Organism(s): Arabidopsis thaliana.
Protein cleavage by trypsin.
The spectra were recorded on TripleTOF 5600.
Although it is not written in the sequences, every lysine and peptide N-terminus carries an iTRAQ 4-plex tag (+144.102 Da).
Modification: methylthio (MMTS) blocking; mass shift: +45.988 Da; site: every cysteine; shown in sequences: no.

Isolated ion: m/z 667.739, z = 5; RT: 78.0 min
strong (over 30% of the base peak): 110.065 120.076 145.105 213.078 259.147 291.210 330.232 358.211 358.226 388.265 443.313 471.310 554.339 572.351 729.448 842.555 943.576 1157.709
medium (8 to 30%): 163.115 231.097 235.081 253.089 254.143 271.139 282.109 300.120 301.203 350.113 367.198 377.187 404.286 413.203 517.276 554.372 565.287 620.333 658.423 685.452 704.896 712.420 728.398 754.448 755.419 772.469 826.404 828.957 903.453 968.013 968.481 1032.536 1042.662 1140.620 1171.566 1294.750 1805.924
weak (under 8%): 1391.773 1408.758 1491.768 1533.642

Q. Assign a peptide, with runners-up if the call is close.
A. NVLTLSSPDSIEECFTNHDVTLANRPK, very high

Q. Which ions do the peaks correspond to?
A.
y1	291.210
y2	388.265
y4	658.423
y5	729.448
y7	943.576
y8	1042.662
y10	1294.750
y11	1408.758
y11^2+	704.896
y12^2+	755.419
y13^2+	828.957
y14	1805.924
y14^2+	903.453
b2	358.226
b3	471.310
b4	572.351
b6	772.469
y5-NH3	712.420
y11-NH3	1391.773
b4-H2O	554.339
b6-H2O	754.448
b10-H2O	1140.620
a2	330.232
a3	443.313
int SPD-H2O	282.109
int SPD	300.120
int PDSI	413.203

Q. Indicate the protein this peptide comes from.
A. Uncharacterized protein (AN1_LOCUS21855, A0A654G0D3), residues 76 to 102; number of other genes with the same peptide: 2.